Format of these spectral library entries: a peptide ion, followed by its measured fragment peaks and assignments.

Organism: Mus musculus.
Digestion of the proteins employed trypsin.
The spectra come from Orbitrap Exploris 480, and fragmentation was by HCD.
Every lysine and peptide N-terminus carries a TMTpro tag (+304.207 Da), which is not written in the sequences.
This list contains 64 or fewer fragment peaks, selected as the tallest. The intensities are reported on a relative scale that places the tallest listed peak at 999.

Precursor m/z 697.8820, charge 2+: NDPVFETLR
120.080 65 Imm-F
158.092 24 y1-NH3
169.133 31 internal PV-CO
175.118 171 y1
187.143 25 internal TL-CO
197.128 45 internal PV
213.086 12 internal DP
215.138 15 internal TL
226.629 19
226.637 78
230.169 41
271.175 25 y2-NH3
277.117 19 internal FE
288.202 21 y2
305.213 16 whole tag
312.154 11 internal DPV
316.171 14
344.195 22 internal PVF
360.154 17 internal FET-H2O
372.223 16 y3-NH3
378.165 21 internal FET
389.249 85 y3
419.256 30 b1
462.298 11
473.237 35 internal PVFE
518.290 19 y4
534.282 240 b2
556.275 20
574.285 29 internal PVFET
631.335 28 b3
648.332 13 y5-NH3
665.359 23 y5
669.358 10
675.867 11
689.371 12 parent-NH3^2
702.408 26 a4
730.402 110 b4
817.453 36
843.469 25 y7-H2O
844.453 43 y7-NH3
861.479 999 y7
877.472 32 b5
976.508 20 y8
1006.513 23 b6
1090.551 15
1107.559 12 b7
1165.594 26
1195.610 11
1216.594 19
1220.607 29
1221.611 32
1222.613 51
1232.622 11
1233.620 53
1234.620 100
1237.630 93
1238.633 157
1239.637 250
1268.633 12
Conf.: 99%

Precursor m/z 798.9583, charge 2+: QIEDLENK
120.928 56
121.744 52
140.466 54
173.149 86
223.396 54
226.631 727
226.639 999
230.169 172
261.832 56
265.076 54
305.213 76 whole tag
319.625 54
373.753 63
387.817 56
405.276 87 a1
417.634 59
433.271 328 b1
433.322 69
451.318 187 y1
510.141 60
522.836 58
537.767 61
546.357 85 b2
565.360 79 y2
590.079 67
601.966 70
608.828 83
675.396 185 b3
677.259 65
694.403 225 y3
790.425 151 b4
804.427 67
903.506 110 b5
904.245 64
1440.781 117
1441.786 241
Conf.: 99%

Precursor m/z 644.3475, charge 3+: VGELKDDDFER
120.080 214 Imm-F
158.092 89 y1-NH3
175.118 735 y1
226.631 186
226.639 254
230.169 259
233.179 49
249.122 53
269.123 53
287.134 50 y2-NH3
304.160 56 y2
305.213 170 whole tag
376.286 109 a1
388.286 61
404.281 257 b1
451.228 999 y3
451.248 49
451.319 85
461.303 92 b2
549.228 65 y4-NH3
566.226 53
566.254 734 y4
568.369 69 b5^2
590.345 200 b3
625.881 75 b6^2
663.269 52 y5-H2O
681.281 628 y5
683.395 99 b7^2
703.429 82 b4
740.906 259 b8^2
764.381 78 y10^2
796.308 90 y6
814.416 52
851.438 87
878.445 67
879.443 106
885.452 211
887.456 367
887.957 548
888.459 791
1094.635 53
1186.574 56
1210.664 57
1324.689 80
1325.694 90
1371.632 66
1372.636 89
1527.750 123 y10
1546.756 70
1591.747 78
1599.760 92
1601.765 130
1603.773 200
1608.752 121
1610.751 164
1614.777 72
1616.781 366
1618.786 366
1620.796 592
1622.794 391
1644.777 80
1646.785 103
1648.792 70
1649.792 78
Conf.: 99%